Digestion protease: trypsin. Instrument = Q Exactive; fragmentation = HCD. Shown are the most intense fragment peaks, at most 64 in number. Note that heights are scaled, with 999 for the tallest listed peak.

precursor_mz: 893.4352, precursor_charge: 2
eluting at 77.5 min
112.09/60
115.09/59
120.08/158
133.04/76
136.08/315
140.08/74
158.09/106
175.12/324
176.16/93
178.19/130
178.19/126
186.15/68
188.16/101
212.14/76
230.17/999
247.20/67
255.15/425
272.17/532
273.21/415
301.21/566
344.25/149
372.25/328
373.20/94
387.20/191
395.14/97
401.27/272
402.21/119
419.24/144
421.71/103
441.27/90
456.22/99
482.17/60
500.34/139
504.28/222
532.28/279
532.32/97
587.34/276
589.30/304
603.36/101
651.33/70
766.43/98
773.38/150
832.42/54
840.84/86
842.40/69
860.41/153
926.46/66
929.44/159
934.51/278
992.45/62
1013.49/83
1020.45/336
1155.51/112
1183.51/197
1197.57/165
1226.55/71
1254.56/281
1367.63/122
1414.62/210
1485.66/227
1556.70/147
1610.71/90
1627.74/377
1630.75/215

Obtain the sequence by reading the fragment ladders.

With a charge of 2+, the precursor at m/z 893.4352 amounts to 1784.856 Da as a neutral molecule.

Take water plus a proton (19.018) as the start and read the y series from the C-terminus:
y1 175.12: +156.10 = R
y2 272.17: +97.05 = P
y3 419.24: +147.07 = F
y4 532.32: +113.08 = L/I
y5 603.36: +71.04 = A
y6 766.43: +163.07 = Y
y7 926.46: +160.03 = C(+57.02)
y8 1013.49: +87.03 = S
y10 1197.57: +184.08 = a gap that fits P + S (order open)
y12 1414.62: +217.05 = a gap that fits C(+57.02) + G (order open)
y13 1485.66: +71.04 = A
From the end of the y ladder to the whole peptide (MH+): 300.20 = A with the terminal +229.16

Series: b; read from: N-terminus; start: a proton (1.007):
b1 301.21: +300.20 = A with the terminal +229.16
b2 372.25: +71.04 = A
b3 532.28: +160.03 = C(+57.02)
b4 589.30: +57.02 = G
b6 773.38: +184.08 = a gap that fits P + S (order open)
b7 860.41: +87.03 = S
b8 1020.45: +160.04 = C(+57.02)
b9 1183.51: +163.06 = Y
b11 1367.63: +184.12 = a gap that fits A + L/I (order open)
MH+ minus water minus the last b ion: 400.22 = a gap, not read here

Sequence with mass gaps: (+229.16)-AAC(+57.02)G<gap 184.08>SC(+57.02)YALFPR. Each L may be isoleucine.

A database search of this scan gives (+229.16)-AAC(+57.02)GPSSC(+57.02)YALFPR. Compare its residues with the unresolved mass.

184.08 Da is PS, whose residues add up to 184.085.
Its calculated mass is 1784.854 Da, and the precursor gives 1784.856.

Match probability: 99%
Annotated peaks: 112.09 immonium R-NH3, 120.08 immonium F, 133.04 immonium C(cam), 136.08 immonium Y, 158.09 y1-NH3, 175.12 y1, 230.17 tag ion, 255.15 y2-NH3, 272.17 y2, 273.21 a1, 301.21 b1, 344.25 a2, 372.25 b2, 395.14 internal-C(+57.02)YA, 402.21 y3-NH3, 419.24 y3, 482.17 internal-SC(+57.02)YA, 504.28 a3, 532.28 b3, 532.32 y4, 589.30 b4, 603.36 y5, 766.43 y6, 773.38 b6, 832.42 a7, 842.40 b7-H2O, 860.41 b7, 926.46 y7, 992.45 a8, 1013.49 y8, 1020.45 b8, 1155.51 a9, 1183.51 b9, 1197.57 y10, 1367.63 b11, 1414.62 y12, 1485.66 y13